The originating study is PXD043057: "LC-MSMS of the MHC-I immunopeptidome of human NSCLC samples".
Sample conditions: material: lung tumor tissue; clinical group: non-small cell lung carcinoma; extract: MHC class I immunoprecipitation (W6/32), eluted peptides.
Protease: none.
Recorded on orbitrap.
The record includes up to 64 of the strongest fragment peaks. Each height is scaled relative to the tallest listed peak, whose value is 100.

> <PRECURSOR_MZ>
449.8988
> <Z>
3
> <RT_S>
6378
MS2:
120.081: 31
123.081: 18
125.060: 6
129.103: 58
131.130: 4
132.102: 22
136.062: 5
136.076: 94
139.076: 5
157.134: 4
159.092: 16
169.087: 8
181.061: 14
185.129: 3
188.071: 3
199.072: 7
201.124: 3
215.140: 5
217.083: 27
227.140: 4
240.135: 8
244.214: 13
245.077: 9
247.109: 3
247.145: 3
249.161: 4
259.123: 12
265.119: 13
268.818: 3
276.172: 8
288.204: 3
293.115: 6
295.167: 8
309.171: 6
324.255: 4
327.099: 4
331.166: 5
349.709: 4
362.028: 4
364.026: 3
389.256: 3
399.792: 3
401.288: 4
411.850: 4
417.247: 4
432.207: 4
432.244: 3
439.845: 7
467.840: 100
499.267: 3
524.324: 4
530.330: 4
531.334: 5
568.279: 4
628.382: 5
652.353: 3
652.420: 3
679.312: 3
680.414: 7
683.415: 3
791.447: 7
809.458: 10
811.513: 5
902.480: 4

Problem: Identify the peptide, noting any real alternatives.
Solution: DEYEKFKLYL (prob. 98%)

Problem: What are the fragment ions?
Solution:
y(1) 132.10
y(2) 295.17
y(5) 683.42
y(6) 811.51
b(2) 245.08
a(2) 217.08
int. FKL 389.26
int. YEKF 568.28
imm F 120.08
imm Y 136.08

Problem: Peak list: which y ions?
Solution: y1, y2, y5 and y6.

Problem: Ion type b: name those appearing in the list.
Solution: b2.

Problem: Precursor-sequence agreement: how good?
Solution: Taking 449.8992 as the calculated m/z, the error equals -0.9 ppm.

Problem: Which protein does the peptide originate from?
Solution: Transmembrane protein 120B (TMEM120B, A0PK00), residues 127 to 136; it is shared, with other genes numbering 1.